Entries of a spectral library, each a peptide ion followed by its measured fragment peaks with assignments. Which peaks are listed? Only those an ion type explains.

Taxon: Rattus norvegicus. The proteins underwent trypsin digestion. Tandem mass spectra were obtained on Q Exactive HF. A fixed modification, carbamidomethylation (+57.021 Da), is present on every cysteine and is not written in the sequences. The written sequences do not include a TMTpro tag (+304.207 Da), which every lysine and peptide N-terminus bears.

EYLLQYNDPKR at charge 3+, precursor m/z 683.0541
1. 136.076:6.9 <immonium Y>
2. 175.119:16.2 <y1>
3. 305.215:5.8 <intact tag>
4. 434.257:15.3 <b1>
5. 597.320:18.3 <b2>
6. 687.447:18.1 <y3-17>
7. 704.474:93.0 <y3>
8. 710.405:27.9 <b3>
9. 823.489:21.3 <b4>
10. 933.545:5.0 <y5>
11. 951.548:12.6 <b5>
12. 1096.608:10.9 <y6>
13. 1207.642:5.3 <y7-17>
14. 1224.666:12.0 <y7>
15. 1337.751:14.4 <y8>
16. 1343.681:29.6 <b8>
17. 1450.836:8.0 <y9>
18. 1613.897:14.5 <y10>
19. 2047.148:100.0 <precursor>
Estimated confidence: secure, 99%